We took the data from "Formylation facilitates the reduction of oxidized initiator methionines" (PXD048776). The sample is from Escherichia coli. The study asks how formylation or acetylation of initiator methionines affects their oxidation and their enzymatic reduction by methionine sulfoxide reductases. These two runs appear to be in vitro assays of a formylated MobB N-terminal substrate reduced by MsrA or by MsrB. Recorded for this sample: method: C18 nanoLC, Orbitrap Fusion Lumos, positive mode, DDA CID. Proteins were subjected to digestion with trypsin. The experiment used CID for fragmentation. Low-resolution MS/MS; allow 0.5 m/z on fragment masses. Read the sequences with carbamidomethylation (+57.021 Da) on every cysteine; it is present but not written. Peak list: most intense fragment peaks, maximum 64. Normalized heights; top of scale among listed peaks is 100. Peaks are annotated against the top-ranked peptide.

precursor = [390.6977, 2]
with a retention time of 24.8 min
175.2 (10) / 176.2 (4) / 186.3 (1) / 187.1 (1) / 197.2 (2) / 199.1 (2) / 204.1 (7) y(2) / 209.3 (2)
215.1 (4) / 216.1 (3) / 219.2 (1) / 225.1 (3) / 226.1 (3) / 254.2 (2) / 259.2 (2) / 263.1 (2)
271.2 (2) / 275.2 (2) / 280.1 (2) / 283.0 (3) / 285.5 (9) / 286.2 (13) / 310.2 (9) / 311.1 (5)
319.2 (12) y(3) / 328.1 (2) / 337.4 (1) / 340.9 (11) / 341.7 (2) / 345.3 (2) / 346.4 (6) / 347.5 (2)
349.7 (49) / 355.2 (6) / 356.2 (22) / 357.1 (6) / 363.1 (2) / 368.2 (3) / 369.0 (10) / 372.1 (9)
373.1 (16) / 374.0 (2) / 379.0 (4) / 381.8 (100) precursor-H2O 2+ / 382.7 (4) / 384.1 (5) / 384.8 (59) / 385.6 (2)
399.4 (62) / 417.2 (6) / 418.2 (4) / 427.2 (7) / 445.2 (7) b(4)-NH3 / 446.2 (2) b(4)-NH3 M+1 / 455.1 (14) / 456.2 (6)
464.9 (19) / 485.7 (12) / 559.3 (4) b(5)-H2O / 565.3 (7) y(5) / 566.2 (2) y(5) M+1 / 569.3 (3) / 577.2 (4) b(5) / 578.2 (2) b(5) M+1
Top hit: QSFVDGK
Reliability: 85%
Close rivals: none
Molecular formula: C34H53N9O12
Monoisotopic mass: 779.3814 Da
Matched intensity: 25%
Bonds covered: 3 of 6
Protein match: Maltodextrin phosphorylase (malP, P00490)
Stretches of unproven order: Q1-S2, F3-V4, G6-K7